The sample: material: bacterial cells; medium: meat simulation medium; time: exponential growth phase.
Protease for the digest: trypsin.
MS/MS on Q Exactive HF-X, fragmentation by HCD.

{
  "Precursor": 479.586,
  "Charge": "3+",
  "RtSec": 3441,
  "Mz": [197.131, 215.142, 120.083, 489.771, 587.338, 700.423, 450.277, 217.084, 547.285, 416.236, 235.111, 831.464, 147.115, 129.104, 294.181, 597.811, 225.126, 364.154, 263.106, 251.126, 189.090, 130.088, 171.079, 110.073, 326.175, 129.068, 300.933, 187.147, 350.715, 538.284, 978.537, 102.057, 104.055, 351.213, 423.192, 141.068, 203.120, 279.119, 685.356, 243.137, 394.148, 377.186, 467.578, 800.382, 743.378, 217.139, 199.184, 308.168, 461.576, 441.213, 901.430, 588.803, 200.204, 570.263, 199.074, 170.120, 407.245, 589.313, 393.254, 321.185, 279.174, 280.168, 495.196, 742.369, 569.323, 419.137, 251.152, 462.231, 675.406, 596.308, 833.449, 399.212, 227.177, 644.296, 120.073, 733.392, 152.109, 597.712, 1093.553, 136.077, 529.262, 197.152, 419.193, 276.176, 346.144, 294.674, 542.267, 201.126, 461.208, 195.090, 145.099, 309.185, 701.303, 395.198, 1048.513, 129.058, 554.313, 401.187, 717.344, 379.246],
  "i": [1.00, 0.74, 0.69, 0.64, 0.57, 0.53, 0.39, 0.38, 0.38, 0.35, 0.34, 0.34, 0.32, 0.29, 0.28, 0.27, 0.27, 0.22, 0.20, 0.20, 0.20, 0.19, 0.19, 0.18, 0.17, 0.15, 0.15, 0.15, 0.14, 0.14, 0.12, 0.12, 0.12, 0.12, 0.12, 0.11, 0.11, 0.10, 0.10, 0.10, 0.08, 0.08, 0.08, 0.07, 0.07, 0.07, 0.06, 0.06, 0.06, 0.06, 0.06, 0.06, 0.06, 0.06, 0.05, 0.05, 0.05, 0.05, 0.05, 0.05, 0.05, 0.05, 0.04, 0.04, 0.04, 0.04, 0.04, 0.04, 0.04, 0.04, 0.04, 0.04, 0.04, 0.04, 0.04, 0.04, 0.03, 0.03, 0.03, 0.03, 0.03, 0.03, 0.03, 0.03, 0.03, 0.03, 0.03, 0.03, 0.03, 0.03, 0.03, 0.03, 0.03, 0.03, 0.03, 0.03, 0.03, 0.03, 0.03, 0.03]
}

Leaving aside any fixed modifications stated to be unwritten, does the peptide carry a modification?
The answer is no.

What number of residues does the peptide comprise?
Residues: 12.

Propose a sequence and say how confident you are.
ELTDFMLHGVFK - very strong

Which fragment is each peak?
197.13 y(3) 2+; 215.14 a(2); 120.08 imm F; 489.77 y(8) 2+; 587.34 y(5); 700.42 y(6); 450.28 y(4); 217.08 internal TD; 547.29 y(9) 2+; 416.24 y(7) 2+; 235.11 internal DF-CO; 831.46 y(7); 147.12 y(1); 129.10 y(1)-H2O; 294.18 y(2); 597.81 y(10) 2+; 225.13 b(2)-H2O; 364.15 internal TDF; 263.11 internal DF; 251.13 internal FM-CO; 189.09 internal TD-CO; 130.09 y(1)-NH3; 110.07 imm H; 326.18 b(3)-H2O; 350.72 y(6) 2+; 538.28 y(9)-H2O 2+; 978.54 y(8); 102.06 a(1); 104.06 imm M; 279.12 internal FM; 243.14 b(2); 394.15 internal DFM; 588.80 y(10)-H2O 2+; 199.07 internal TD-H2O; 407.25 internal LHGV; 393.25 y(3); 495.20 internal TDFM; 251.15 internal LH; 529.26 internal FMLH; 276.18 y(2)-H2O; 346.14 internal TDF-H2O; 195.09 internal HG

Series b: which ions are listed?
b2.

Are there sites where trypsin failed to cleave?
No missed sites.

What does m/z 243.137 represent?
Assignment for m/z 243.137: b(2), i.e. the first 2 residues (EL), charge 1+.